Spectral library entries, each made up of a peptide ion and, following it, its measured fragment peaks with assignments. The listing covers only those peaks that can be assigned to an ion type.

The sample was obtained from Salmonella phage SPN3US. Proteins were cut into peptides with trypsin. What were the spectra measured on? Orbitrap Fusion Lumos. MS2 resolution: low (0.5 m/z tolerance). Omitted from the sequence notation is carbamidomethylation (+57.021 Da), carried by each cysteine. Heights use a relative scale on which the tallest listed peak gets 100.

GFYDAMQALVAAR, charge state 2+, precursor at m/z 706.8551
> {"mz": 120.13, "i": 53} "imm(F)"
> {"mz": 136.15, "i": 100} "imm(Y)"
> {"mz": 175.08, "i": 28} "y1"
> {"mz": 177.17, "i": 50} "a2"
> {"mz": 187.19, "i": 13} "b2-H2O"
> {"mz": 205.19, "i": 27} "b2"
> {"mz": 246.20, "i": 14} "y2"
> {"mz": 317.21, "i": 38} "y3"
> {"mz": 350.25, "i": 18} "b3-H2O"
> {"mz": 416.31, "i": 28} "y4"
> {"mz": 483.33, "i": 17} "b4"
> {"mz": 526.36, "i": 11} "a5"
> {"mz": 529.42, "i": 36} "y5"
> {"mz": 554.28, "i": 13} "b5"
> {"mz": 600.48, "i": 72} "y6"
> {"mz": 685.18, "i": 11} "b6"
> {"mz": 711.43, "i": 17} "y7-NH3"
> {"mz": 728.46, "i": 90} "y7"
> {"mz": 729.30, "i": 11} "y7 M+1"
> {"mz": 859.47, "i": 78} "y8"
> {"mz": 930.61, "i": 45} "y9"
> {"mz": 1045.56, "i": 68} "y10"
> {"mz": 1208.70, "i": 17} "y11"
Certainty: secure

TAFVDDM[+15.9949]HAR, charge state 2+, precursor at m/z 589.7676
> {"mz": 120.07, "i": 99} "imm(F)"
> {"mz": 145.11, "i": 88} "a2"
> {"mz": 173.15, "i": 82} "b2"
> {"mz": 175.13, "i": 23} "y1"
> {"mz": 246.16, "i": 19} "y2"
> {"mz": 302.23, "i": 14} "b3-H2O"
> {"mz": 320.20, "i": 62} "b3"
> {"mz": 380.73, "i": 24} "y6(2+)"
> {"mz": 430.23, "i": 25} "y7(2+)"
> {"mz": 503.71, "i": 74} "y8(2+)"
> {"mz": 530.31, "i": 20} "y4"
> {"mz": 580.91, "i": 36} "parent-H2O(2+)"
> {"mz": 645.42, "i": 30} "y5"
> {"mz": 760.30, "i": 100} "y6"
> {"mz": 859.43, "i": 73} "y7"
> {"mz": 1006.50, "i": 39} "y8"
Certainty: secure

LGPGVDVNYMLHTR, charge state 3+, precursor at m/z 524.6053
> {"mz": 136.24, "i": 51} "imm(Y)"
> {"mz": 175.26, "i": 29} "y1"
> {"mz": 276.22, "i": 24} "y2"
> {"mz": 413.26, "i": 56} "y3"
> {"mz": 468.00, "i": 100} "y7(2+) or y12(3+)"
> {"mz": 574.86, "i": 36} "y9(2+)"
> {"mz": 652.74, "i": 44} "y11(2+)"
> {"mz": 657.31, "i": 56} "y5"
> {"mz": 701.41, "i": 20} "y12(2+)"
> {"mz": 820.39, "i": 36} "y6"
> {"mz": 934.38, "i": 49} "y7"
> {"mz": 1148.47, "i": 24} "y9"
Certainty: secure